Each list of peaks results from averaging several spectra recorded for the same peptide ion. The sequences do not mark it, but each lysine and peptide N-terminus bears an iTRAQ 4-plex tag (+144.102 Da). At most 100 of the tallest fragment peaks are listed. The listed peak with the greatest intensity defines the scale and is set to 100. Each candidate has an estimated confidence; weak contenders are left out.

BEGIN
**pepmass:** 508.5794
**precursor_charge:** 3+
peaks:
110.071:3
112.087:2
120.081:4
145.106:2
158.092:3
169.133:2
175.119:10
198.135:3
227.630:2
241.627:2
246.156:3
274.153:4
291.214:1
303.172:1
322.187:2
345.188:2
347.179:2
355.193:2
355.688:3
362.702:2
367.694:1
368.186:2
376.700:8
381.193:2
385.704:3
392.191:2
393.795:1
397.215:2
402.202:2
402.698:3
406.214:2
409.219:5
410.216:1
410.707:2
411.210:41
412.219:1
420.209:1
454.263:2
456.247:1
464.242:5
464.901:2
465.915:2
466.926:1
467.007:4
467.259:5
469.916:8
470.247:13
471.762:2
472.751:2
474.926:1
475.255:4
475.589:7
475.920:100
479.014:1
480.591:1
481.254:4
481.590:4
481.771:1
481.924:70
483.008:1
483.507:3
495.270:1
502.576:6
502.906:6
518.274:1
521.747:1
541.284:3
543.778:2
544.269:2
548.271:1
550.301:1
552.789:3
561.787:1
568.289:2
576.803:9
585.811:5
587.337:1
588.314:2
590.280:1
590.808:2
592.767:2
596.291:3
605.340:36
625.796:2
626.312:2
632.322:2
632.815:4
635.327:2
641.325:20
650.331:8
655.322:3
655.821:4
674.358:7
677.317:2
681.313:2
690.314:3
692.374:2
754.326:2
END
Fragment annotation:
175.12 → y1 +R
322.19 → y2 +F
409.22 → y3 +S
605.34 → y5 +PV
303.17 → y5^2
521.75 → y8^2 +NRS(ph)
590.28 → y9^2 +H
625.80 → y10^2 +A
274.15 → b1 +E
345.19 → b2 +A
241.63 → b3^2 +H
596.29 → b4 +N
376.70 → b5^2 +R
158.09 → y1-17
392.19 → y3-17
588.31 → y5-17
674.36 → y6-98
754.33 → y6-18
472.75 → y8-98^2
541.28 → y9-98^2
576.80 → y10-98^2
464.24 → b3-18
367.69 → b5-18^2
368.19 → b5-17^2
411.21 → b6-98^2
552.79 → b9-98^2
592.77 → b9-18^2
246.16 → a1
568.29 → a4
475.92 → prec-98^3
502.58 → prec-18^3
502.91 → prec-17^3
110.07 → H immonium
112.09 → R-17 immonium
120.08 → F immonium
145.11 → tag ion
410.22 → y3+i
First choice: EAHNRS(ph)PVSFR
Confidence in the match: 99%
Modifications: phosphorylation on S6; Formula: C59[13C]3H99N21[15N]O21P; Bond coverage: 9 of 10; Protein: Serine/threonine-protein kinase SIK2 (Sik2, Q8CFH6)

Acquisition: Organism(s): Mus musculus. Precursor fragmentation: HCD.